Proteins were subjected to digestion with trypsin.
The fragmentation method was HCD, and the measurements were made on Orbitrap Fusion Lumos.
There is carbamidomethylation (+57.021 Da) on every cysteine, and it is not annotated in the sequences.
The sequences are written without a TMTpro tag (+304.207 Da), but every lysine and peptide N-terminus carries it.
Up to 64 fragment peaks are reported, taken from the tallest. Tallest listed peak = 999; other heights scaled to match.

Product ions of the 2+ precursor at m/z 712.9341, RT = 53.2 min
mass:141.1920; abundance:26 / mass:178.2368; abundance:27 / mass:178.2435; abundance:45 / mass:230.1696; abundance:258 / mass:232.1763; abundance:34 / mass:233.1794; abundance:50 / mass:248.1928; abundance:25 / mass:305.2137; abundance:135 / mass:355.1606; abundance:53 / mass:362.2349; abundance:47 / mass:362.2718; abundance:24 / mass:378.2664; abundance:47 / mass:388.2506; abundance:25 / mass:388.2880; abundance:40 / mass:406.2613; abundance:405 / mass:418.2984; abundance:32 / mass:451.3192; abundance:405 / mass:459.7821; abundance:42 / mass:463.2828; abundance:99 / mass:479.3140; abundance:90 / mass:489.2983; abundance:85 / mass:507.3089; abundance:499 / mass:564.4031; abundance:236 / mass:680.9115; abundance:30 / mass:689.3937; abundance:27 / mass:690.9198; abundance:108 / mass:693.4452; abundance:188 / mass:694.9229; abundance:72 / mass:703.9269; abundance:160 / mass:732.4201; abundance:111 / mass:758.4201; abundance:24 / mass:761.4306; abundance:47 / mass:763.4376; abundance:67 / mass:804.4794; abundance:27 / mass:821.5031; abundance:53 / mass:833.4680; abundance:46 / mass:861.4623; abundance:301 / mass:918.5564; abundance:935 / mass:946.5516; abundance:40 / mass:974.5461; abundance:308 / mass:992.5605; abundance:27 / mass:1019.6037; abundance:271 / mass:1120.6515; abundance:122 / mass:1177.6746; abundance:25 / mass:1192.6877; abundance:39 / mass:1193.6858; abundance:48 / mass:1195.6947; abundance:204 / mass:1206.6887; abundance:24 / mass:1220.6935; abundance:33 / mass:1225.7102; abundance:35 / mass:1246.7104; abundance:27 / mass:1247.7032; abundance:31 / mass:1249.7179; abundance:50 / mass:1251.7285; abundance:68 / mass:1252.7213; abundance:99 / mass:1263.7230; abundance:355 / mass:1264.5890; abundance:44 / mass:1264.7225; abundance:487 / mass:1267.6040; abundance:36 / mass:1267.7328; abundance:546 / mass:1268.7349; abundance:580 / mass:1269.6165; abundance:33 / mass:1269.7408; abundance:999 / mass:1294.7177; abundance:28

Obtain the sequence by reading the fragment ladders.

Taking the precursor at m/z 712.9341 with its charge of 2+, we get a neutral mass of 1423.854 Da.

y series, read from the C-terminus, beginning at water plus a proton (19.018):
y1 451.3192: +432.3014 = K(+304.21)
y2 564.4031: +113.0839 = L/I
y3 693.4452: +129.0421 = E
y4 821.5031: +128.0579 = Q
y5 918.5564: +97.0533 = P
y6 1019.6037: +101.0473 = T
From the final y ion to the whole peptide (MH+): 405.26 = T with the terminal +304.21

b series read N-terminus first; origin at a proton (1.007):
b1 406.2613: +405.2540 = T with the terminal +304.21
b2 507.3089: +101.0476 = T
b4 732.4201: +225.1112 = a gap (could be P + Q, in either order)
b5 861.4623: +129.0422 = E
b6 974.5461: +113.0838 = L/I
Whole peptide (MH+, less water) minus the last b ion: 432.30 = K(+304.21)

The match is TTPQELK (calculated mass 1423.853 Da). These steps cannot tell L from I.

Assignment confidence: very likely, 90%
Could also be: TTPQEIK (long shot, 5%)
Fragment ions for the leading candidate: 305.2137: whole tag, 355.1606: internal-PQE, 378.2664: a1, 406.2613: b1, 451.3192: y1, 459.7821: y5++, 479.3140: a2, 489.2983: b2-H2O, 507.3089: b2, 564.4031: y2, 693.4452: y3, 703.9269: precursor-H2O++, 732.4201: b4, 804.4794: y4-NH3, 821.5031: y4, 833.4680: a5, 861.4623: b5, 918.5564: y5, 946.5516: a6, 974.5461: b6, 1019.6037: y6